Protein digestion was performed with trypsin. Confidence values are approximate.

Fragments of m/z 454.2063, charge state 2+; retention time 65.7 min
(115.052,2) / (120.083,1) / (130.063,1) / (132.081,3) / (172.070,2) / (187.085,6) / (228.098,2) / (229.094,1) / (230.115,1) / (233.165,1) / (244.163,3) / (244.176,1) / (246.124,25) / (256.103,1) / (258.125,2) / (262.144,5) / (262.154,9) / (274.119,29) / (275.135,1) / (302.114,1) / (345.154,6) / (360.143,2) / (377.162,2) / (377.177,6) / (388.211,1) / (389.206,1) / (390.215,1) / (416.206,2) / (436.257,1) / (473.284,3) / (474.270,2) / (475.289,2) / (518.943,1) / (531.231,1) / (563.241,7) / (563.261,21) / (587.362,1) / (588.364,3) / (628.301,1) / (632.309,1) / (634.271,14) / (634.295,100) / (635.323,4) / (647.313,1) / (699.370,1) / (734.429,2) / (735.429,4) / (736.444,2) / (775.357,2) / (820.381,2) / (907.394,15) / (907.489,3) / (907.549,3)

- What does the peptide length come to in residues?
  7 residues in total.

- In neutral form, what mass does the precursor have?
  906.398 Da, the result of (m/z minus 1.00728) times 2.

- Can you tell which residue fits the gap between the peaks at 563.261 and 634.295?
  That is a gap of 71.034, so it matches alanine (A) (residue mass 71.037).

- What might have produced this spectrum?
  SWAWDSR
Match confidence: 99%

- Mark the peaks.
  246.12: a2; 258.13: internal WA; 262.15: y2; 274.12: b2; 302.11: internal WD; 345.15: b3; 377.18: y3; 531.23: b4; 563.26: y4; 634.30: y5; 820.38: y6